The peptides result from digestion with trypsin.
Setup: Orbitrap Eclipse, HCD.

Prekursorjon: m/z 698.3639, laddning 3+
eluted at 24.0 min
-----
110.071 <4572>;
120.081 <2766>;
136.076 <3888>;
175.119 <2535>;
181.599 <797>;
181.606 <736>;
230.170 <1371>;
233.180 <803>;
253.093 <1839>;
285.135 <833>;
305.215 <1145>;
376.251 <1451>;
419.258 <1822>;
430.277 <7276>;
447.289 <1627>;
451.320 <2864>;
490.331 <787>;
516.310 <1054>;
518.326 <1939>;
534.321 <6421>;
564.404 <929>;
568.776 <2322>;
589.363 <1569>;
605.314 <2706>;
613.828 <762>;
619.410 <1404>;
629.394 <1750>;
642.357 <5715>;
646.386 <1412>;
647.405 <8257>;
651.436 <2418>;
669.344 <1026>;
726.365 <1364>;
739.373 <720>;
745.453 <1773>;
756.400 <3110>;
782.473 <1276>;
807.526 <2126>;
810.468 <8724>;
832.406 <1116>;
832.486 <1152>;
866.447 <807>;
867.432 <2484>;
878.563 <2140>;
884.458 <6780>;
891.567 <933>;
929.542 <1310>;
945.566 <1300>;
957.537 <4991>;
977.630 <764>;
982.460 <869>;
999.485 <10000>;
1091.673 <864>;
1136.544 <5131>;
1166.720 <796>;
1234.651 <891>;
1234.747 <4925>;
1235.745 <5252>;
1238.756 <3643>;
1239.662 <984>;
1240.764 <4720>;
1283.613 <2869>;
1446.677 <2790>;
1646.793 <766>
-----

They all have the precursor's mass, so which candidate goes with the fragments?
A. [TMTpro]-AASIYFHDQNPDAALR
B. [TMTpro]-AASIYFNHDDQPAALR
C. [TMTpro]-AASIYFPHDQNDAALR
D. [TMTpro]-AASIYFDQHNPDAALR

A.

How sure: 0.99
Ions assigned: 999.485 -> y9 | 810.468 -> b5 | 647.405 -> b4 | 430.277 -> y4 | 884.458 -> y8 | 534.321 -> b3 | 642.357 -> y6 | 1136.544 -> y10 | 957.537 -> b6 | 110.071 -> immonium H | 136.076 -> immonium Y | 756.400 -> y7 | 1283.613 -> y11 | 1446.677 -> y12 | 120.081 -> immonium F | 605.314 -> b8^2 | 175.119 -> y1 | 867.432 -> y8-17 | 568.776 -> y10^2 | 253.093 -> int(HD) | 629.394 -> b4-18 | 447.289 -> b2 | 376.251 -> b1 | 619.410 -> a4 | 726.365 -> b10^2 | 929.542 -> a6 | 782.473 -> a5 | 305.215 -> tag ion | 832.406 -> b12^2 | 516.310 -> b3-18 | 669.344 -> b9^2 | 982.460 -> y9-17 | 285.135 -> int(FH) | 866.447 -> y8-18 | 1646.793 -> y14 | 739.373 -> y7-17